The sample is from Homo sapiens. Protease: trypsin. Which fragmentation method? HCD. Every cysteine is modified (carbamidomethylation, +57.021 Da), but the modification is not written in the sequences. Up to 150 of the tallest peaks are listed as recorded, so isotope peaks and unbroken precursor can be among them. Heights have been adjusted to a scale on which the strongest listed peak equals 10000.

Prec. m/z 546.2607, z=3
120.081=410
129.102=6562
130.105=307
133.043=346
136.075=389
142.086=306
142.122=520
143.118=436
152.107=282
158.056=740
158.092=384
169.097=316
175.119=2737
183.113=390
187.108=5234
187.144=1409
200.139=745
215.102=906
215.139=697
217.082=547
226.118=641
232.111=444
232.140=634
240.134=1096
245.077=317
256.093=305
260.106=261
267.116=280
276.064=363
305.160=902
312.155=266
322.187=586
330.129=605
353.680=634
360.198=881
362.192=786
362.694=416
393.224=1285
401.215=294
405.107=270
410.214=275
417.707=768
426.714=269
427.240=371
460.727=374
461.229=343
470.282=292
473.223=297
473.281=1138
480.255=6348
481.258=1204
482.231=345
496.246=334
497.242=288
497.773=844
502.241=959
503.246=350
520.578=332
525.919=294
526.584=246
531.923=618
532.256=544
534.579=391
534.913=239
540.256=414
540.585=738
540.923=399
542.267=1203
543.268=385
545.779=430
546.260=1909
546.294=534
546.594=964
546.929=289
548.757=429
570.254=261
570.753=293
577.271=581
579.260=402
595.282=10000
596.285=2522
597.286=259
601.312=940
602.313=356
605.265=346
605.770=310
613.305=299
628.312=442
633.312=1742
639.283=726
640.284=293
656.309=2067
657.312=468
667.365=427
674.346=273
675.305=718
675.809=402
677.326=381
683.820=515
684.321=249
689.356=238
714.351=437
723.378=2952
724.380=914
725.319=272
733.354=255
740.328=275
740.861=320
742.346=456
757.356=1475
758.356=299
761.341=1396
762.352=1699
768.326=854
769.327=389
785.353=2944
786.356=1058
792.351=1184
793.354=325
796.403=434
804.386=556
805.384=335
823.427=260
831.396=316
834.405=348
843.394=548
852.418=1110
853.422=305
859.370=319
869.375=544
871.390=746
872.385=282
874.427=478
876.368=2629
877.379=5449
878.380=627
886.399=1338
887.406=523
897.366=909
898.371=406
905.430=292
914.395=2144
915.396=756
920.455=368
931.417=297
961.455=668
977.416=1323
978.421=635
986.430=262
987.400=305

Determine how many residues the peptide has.
Residues: 13.

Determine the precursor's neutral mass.
Multiplying (m/z − 1.00728) by 3 gives a neutral mass of 1635.760 Da.

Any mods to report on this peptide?
Yes, the peptide carries carbamylation on the N-terminus.

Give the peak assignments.
y5+ 595.282 | y4+ 480.255 | y6+ 723.378 | b6+ 785.353 | y1+ 175.119 | y5+ M+1 596.285 | b7+ 914.395 | b5+ 656.309 | p+++ 546.260 | a6+ 757.356 | a7+ 886.399 | y3+ 393.224 | y4+ M+1 481.258 | b4+ 542.267 | y7+ 852.418 | b6+ M+1 786.356 | p+++ M+1 546.594 | y6+ M+1 724.380 | b7-NH3+ 897.366 | y2-NH3+ 305.160 | b6-NH3+ 768.326 | y6++ 362.192 | y7-H2O++ 417.707 | b7+ M+1 915.396 | b1+ 158.056 | p-NH3+++ 540.585 | b5-NH3+ 639.283 | y11-NH3++ 675.305 | y6-NH3++ 353.680 | y2+ 322.187 | y5-H2O+ 577.271 | a7+ M+1 887.406 | y11++ 683.820 | b5+ M+1 657.312 | a5+ 628.312 | y6++ M+1 362.694 | p-H2O+++ 540.256 | immonium F 120.081 | b7-NH3+ M+1 898.371 | b9++ 579.260 | y11-NH3++ M+1 675.809 | p-NH3+++ M+1 540.923 | b6-NH3+ M+1 769.327 | b4+ M+1 543.268 | y1-NH3+ 158.092 | b3+ 427.240 | y7-H2O+ 834.405 | y8-H2O++ 482.231 | y7+ M+1 853.422 | a6+ M+1 758.356 | b5-NH3+ M+1 640.284 | b9-NH3++ 570.753 | p+++ M+2 546.929 | b3-NH3+ 410.214 | y7++ 426.714 | b9-H2O++ 570.254 | y5+ M+2 597.286 | y11++ M+1 684.321

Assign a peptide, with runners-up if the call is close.
(+43.01)-NIRDNEEKDSAFR - 0.99

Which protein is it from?
Transportin-1 (TNPO1, Q92973), residues 811 to 823 (shared; other genes: 1).

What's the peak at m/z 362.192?
It is y6++ at m/z 362.192: the last 6 residues (KDSAFR), charge 2+.